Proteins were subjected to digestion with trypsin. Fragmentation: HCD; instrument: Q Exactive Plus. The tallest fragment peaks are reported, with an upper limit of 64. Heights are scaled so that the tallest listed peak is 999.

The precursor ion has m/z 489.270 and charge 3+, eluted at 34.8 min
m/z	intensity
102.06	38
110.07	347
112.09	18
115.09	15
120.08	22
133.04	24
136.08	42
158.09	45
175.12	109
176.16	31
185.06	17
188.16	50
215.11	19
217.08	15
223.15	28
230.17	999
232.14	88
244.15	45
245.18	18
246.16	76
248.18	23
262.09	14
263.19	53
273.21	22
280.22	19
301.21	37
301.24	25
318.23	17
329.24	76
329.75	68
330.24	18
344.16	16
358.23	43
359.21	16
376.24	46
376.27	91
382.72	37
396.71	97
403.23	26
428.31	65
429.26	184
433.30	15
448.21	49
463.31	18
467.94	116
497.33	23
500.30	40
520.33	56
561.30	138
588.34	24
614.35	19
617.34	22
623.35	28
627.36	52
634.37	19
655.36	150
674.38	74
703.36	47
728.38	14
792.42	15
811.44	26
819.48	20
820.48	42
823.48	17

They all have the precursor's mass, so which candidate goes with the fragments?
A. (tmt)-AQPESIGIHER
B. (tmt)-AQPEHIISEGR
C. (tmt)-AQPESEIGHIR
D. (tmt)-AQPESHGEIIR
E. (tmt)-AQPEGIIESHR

Option B, (tmt)-AQPEHIISEGR. In terms of matched b and y ions, the counts are 5 for A, 11 for B, 5 for C, 5 for D and 5 for E.

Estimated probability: 99%
Labelled peaks:
102.06 imm(E)
110.07 imm(H)
112.09 imm(R-NH3)
158.09 y1-NH3
175.12 y1
215.11 y2-NH3
230.17 tag ion
232.14 y2
273.21 a1
301.21 b1
344.16 y3-NH3
396.71 b5^2
429.26 b2
448.21 y4
561.30 y5
627.36 a4
655.36 b4
674.38 y6
792.42 b5
811.44 y7